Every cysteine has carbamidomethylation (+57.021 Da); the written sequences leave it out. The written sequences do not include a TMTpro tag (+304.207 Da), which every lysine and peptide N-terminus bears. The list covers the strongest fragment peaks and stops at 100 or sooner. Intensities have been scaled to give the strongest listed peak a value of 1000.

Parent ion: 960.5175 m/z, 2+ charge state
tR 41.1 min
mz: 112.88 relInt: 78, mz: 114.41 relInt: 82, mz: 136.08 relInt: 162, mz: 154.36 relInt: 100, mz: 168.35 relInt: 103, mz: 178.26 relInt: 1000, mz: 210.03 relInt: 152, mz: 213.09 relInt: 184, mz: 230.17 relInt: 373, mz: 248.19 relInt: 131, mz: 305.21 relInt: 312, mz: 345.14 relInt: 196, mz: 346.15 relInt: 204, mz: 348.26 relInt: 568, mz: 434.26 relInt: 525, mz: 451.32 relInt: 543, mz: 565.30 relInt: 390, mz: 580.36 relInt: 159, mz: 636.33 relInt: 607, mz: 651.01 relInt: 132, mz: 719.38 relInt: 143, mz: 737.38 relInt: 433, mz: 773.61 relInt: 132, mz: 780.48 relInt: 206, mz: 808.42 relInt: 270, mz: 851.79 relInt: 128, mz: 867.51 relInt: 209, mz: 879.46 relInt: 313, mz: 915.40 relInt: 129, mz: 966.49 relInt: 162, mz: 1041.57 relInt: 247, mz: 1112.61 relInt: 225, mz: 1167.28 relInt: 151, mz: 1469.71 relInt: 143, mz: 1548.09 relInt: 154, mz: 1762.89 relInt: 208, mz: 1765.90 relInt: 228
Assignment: EMATAASSSSLEK
Confidence: 0.99
Could also be: none in contention
Modifications: only the fixed ones; Molecular formula: C68[13C]14H140N16[15N]4O29S; Calculated mass: 1919.0167 Da; Cleavage: one end was not made by the enzyme; Order not fixed by the main ion series: S10-L11
Peaks accounted for:
305.21  whole tag
434.26  b1
451.32  y1
565.30  b2
580.36  y2
636.33  b3
719.38  b4-H2O
737.38  b4
780.48  y4
808.42  b5
867.51  y5
879.46  b6
966.49  b7
1041.57  y7
1112.61  y8
1469.71  b12

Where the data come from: Source species: Mus musculus. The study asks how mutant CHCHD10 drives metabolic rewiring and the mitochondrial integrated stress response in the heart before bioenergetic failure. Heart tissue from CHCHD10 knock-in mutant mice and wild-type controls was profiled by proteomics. Sample details: material: heart. Proteins were subjected to digestion with trypsin. For these measurements the instrument was Orbitrap Fusion Lumos and fragmentation was done by HCD.